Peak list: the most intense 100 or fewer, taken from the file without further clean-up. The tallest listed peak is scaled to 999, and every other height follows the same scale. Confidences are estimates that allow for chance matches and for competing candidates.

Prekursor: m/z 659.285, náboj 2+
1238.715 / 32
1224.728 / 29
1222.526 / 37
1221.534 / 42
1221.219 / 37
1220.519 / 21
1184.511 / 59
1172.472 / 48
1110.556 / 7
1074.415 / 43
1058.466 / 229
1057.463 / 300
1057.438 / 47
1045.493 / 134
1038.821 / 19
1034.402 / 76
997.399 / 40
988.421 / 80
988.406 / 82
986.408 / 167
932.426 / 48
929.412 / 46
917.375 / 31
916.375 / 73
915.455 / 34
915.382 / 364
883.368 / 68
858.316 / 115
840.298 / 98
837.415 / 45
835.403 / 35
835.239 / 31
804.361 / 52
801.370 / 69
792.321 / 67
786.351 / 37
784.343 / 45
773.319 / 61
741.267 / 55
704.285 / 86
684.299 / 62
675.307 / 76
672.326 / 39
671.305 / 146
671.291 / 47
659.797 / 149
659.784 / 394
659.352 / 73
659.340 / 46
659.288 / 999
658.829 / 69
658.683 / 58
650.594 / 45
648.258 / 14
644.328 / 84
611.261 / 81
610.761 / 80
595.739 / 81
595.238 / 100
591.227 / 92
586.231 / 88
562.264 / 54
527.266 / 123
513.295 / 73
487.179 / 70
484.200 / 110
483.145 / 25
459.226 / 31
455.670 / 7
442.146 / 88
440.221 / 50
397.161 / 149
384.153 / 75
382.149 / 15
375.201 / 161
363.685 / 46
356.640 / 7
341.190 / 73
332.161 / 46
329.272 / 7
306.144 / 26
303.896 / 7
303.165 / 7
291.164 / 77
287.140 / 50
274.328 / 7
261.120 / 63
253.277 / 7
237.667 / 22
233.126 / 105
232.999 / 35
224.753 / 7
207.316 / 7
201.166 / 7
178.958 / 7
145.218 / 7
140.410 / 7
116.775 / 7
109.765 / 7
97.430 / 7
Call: PYAADEGSGEGHK, 99%
Formula: C55H80N16O22
Bond coverage: 10 of 12
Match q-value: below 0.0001
Source protein: Ubiquitin carboxyl-terminal hydrolase 47 (USP47, Q96K76)
Species: Homo sapiens
Neutral mass: 1316.555 Da
Cleavage: one end was not made by the enzyme
Order not fixed by the main ion series: D5-E6, G9-E10
Fragment assignments:
a2	233.13
b2	261.12
int. YAA	306.14
b3	332.16
y3	341.19
y5	527.27
b12^2	586.23
y12^2	610.76
y12^2 iso1	611.26
parent^2	659.29
parent^2 iso1	659.78
y7	671.31
b7	704.29
b8-18	773.32
y9	915.38
y10	986.41
b11	1034.40
y11	1057.46
y11 iso1	1058.47
y12	1220.52

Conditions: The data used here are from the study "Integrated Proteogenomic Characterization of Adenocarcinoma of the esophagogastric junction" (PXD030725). organism=Homo sapiens. Sample details: material: esophagogastric junction tissue. enzyme=trypsin. MS/MS acquired on autoflex.